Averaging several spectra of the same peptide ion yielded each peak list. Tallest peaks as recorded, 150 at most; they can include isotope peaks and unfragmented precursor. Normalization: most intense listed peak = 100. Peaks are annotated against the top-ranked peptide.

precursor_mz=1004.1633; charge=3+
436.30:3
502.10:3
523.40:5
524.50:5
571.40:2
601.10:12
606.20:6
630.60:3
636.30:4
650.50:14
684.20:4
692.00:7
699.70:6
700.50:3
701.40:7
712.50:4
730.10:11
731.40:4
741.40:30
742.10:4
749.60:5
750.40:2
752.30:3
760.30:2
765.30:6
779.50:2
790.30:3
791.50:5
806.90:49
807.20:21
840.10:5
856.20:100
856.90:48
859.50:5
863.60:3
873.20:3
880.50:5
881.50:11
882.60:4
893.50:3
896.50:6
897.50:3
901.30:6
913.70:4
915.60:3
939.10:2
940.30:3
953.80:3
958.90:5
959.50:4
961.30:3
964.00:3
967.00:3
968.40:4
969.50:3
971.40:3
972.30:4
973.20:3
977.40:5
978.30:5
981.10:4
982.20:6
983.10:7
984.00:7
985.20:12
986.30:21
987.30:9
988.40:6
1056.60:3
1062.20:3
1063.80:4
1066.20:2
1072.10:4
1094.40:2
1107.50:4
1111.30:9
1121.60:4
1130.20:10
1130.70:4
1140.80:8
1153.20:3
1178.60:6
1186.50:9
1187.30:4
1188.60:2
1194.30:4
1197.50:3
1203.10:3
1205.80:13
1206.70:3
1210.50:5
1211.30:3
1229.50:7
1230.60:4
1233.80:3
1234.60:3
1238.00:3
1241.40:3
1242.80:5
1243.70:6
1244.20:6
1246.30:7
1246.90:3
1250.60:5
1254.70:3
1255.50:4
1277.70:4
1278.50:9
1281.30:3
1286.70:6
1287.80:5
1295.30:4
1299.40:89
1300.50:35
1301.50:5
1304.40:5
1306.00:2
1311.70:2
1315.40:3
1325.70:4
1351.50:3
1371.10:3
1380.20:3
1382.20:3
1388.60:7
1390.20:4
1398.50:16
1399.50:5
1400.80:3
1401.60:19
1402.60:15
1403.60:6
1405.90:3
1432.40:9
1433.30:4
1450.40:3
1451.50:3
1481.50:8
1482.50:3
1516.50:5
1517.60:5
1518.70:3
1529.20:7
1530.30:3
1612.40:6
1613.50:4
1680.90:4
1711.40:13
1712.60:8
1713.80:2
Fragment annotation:
  502.10 b(5)
  601.10 b(6)
  650.50 y(11)²⁺
  730.10 b(7)
  741.40 b(15)²⁺
  752.30 y(6)
  806.90 b(16)²⁺
  856.20 b(17)²⁺
  940.30 b(9)
  972.30 y(8)
  973.20 y(8)+i
  1130.20 b(22)²⁺
  1140.80 y(21)²⁺
  1186.50 b(23)²⁺
  1205.80 y(22)²⁺
  1299.40 y(11)
  1300.50 y(11)+i
  1398.50 y(12)
  1399.50 y(12)+i
  1432.40 b(27)²⁺
Best match: VAAFLVEPIQGEAGVMVPDDGYLEEAYK (0.90)
Modified residues: none
Share of listed intensity explained: 39%
From protein: Ornithine aminotransferase car2 (car2, Q9P7L5)

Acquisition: Sample source (organism): Schizosaccharomyces pombe. Fragmentation | CID. Expect fragment mass errors of up to 0.5 m/z.